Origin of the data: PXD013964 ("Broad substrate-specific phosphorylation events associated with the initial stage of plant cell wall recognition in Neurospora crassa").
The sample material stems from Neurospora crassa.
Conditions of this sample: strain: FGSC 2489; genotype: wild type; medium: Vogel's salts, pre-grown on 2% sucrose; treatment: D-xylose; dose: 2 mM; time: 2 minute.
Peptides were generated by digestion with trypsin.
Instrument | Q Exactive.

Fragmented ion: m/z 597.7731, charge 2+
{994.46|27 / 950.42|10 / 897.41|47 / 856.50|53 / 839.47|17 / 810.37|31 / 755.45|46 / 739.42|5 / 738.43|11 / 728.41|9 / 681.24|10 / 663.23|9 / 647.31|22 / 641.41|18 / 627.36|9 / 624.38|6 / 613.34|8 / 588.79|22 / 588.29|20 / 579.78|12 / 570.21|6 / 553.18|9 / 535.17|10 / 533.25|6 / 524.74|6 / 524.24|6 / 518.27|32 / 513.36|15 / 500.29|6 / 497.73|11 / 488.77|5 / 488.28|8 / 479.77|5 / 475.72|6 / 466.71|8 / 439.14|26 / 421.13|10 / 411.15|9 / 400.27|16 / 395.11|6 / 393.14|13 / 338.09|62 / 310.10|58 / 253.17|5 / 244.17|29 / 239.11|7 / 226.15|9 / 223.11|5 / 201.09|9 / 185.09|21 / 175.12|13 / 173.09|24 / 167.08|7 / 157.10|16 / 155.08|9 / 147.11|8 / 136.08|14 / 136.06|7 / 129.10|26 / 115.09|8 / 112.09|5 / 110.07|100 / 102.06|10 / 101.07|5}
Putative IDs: {"AEPSYEGQGTR": "99%"}
Modifications: none | Calculated mass: 1193.5313 Da | Intensity explained: 23% | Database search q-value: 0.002 | Source protein: NADH-ubiquinone oxidoreductase 49 kDa subunit, mitochondrial (nuo-49, P22142) | Species: Neurospora crassa | Observed mass: 1193.532 Da | Specificity: one end was not made by the enzyme | Stretches of unproven order: A1-E2, G7-T10
Annotated peaks:
897.41,y8
518.27,y5
810.37,y7
994.46,y9
173.09,a2
647.31,y6
136.08,imm(Y)
175.12,y1
497.73,y9 2+
102.06,imm(E)
201.09,b2
112.09,imm(R-NH3)
101.07,imm(Q)